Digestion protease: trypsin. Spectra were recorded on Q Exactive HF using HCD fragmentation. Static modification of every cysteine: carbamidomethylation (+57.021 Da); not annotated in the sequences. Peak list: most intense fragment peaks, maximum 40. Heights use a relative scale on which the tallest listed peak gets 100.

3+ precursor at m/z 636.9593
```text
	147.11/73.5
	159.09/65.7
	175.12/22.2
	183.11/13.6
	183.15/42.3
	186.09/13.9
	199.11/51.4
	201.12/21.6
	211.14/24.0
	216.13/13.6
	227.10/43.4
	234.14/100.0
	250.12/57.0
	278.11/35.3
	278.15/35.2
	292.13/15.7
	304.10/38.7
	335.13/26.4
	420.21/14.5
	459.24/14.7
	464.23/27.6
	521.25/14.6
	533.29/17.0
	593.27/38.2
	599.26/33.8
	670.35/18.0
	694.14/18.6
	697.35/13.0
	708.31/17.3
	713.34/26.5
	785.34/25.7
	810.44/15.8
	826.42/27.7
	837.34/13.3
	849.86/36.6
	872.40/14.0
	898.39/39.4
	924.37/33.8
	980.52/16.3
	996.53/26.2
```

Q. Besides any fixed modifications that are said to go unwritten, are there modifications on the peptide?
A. No, nothing to report.

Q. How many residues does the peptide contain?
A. 16 residues.

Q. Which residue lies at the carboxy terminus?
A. K = lysine.

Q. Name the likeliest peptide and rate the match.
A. LPESSRDSLSEDEWMK, 99%

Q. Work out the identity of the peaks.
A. y1 147.11, Imm-W 159.09, internal-SL-H2O 183.11, a2 183.15, internal-PE-CO 199.11, internal-SL 201.12, b2 211.14, internal-PE 227.10, y2 278.15, y3 464.23, y4 593.27, y15(3+) 599.26, b6 670.35, y13(2+) 785.34, y6 837.34, y14(2+) 849.86, b8 872.40, y15(2+) 898.39, y7 924.37